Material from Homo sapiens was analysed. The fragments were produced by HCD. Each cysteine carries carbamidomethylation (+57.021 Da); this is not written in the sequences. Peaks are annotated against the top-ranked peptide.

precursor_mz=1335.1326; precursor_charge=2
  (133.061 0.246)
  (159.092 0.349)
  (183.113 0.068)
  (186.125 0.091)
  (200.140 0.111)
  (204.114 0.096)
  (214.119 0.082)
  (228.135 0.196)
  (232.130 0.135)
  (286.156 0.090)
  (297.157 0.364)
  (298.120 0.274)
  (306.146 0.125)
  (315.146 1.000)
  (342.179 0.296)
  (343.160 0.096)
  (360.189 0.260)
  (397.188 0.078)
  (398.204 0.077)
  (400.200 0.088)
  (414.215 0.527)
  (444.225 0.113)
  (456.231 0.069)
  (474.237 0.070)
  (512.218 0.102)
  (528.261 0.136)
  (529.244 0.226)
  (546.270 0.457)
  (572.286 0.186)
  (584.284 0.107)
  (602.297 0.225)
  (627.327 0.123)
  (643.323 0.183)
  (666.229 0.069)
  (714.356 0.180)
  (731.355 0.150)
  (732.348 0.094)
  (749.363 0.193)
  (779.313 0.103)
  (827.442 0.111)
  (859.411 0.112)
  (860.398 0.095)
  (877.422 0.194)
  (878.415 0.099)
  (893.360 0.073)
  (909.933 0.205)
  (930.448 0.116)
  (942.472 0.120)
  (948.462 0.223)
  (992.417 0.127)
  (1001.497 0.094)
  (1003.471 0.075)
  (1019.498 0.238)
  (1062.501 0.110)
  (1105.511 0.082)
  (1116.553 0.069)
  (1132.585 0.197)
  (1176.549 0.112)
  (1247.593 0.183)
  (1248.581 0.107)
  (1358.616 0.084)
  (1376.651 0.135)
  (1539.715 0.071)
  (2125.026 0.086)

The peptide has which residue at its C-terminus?
N, that is, asparagine.

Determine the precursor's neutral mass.
2668.251 Da = 2 × (m/z − 1.00728).

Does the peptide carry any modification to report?
Nope.

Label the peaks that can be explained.
133.061 (y1+ +N); 232.130 (y2+ +V); 360.189 (y3+ +Q); 546.270 (y4+ +W); 306.146 (b3+ +GFT); 474.237 (b5+ +PA); 602.297 (b6+ +Q); 749.363 (b7+ +F); 877.422 (b8+ +Q); 948.462 (b9+ +A); 1019.498 (b10+ +A); 1132.585 (b11+ +L); 1376.651 (b13+ +DE); 1539.715 (b14+ +Y); 214.119 (y2-H2O+); 342.179 (y3-H2O+); 343.160 (y3-NH3+); 528.261 (y4-H2O+); 529.244 (y4-NH3+); 456.231 (b5-H2O+); 584.284 (b6-H2O+); 731.355 (b7-H2O+); 859.411 (b8-H2O+); 860.398 (b8-NH3+); 930.448 (b9-H2O+); 200.140 (int. LN-CO); 228.135 (int. LN); 286.156 (int. VW); 297.157 (int. PAQ); 315.146 (int. WQ); 398.204 (int. TPAQ); 400.200 (int. NVW); 414.215 (int. VWQ); 444.225 (int. PAQF); 572.286 (int. PAQFQ); 643.323 (int. PAQFQA); 159.092 (immonium W)

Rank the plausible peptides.
GFTPAQFQAALDEYEELNVWQVN
Estimated probability: 99%
Not ruled out: none

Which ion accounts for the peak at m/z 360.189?
Ion: y3+. m/z: 360.189. Corresponds to the last 3 residues (QVN), charge 1+.

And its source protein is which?
DNA replication licensing factor MCM7 (MCM7, P33993), residues 688 to 710.

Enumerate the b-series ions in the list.
b3, b5, b6, b7, b8, b9, b10, b11, b13 and b14.

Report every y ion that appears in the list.
y1, y2, y3 and y4.